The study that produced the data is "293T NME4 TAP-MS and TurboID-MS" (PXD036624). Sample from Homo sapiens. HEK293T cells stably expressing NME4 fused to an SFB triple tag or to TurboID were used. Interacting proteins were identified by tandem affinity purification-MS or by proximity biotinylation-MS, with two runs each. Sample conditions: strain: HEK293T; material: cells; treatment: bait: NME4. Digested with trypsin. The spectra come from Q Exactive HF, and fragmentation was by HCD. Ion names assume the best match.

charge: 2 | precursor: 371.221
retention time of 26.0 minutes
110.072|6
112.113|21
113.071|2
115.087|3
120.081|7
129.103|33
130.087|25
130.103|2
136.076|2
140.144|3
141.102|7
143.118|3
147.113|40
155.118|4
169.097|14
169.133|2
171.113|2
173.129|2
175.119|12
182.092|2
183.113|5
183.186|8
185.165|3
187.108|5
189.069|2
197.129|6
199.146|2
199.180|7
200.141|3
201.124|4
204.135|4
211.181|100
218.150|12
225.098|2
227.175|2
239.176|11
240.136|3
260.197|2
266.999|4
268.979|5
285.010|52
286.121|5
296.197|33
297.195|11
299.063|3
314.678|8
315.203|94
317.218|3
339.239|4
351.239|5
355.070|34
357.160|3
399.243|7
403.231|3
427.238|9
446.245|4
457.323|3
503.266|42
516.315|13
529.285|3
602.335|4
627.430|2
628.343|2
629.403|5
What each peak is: 147.113 y1+ +K | 218.150 y2+ +A | 315.203 y3+ +P | 446.245 y4+ +M | 503.266 y5+ +G | 602.335 y6+ +V | 239.176 b2+ +[Delta:H(2)C(2)]-LV | 296.197 b3+ +G | 427.238 b4+ +M | 129.103 y1-H2O+ | 130.087 y1-NH3+ | 200.141 y2-H2O+ | 201.124 y2-NH3+ | 297.195 y3-H2O+ | 112.113 a1+ | 211.181 a2+ | 399.243 a4+ | 141.102 internal PA-CO | 169.097 internal PA | 189.069 internal GM | 286.121 internal GMP | 357.160 internal GMPA
Top candidate: [Delta:H(2)C(2)]-LVGMPAK
Probability correct: 0.90
Modified residues: an acetaldehyde adduct on the N-terminus
Cleavages seen: 6 of 6
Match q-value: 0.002
Protein match: Stress-70 protein, mitochondrial (HSPA9, P38646)
Location: 100-106
Measured neutral mass: 740.427 Da
Order not shown by the fragments: none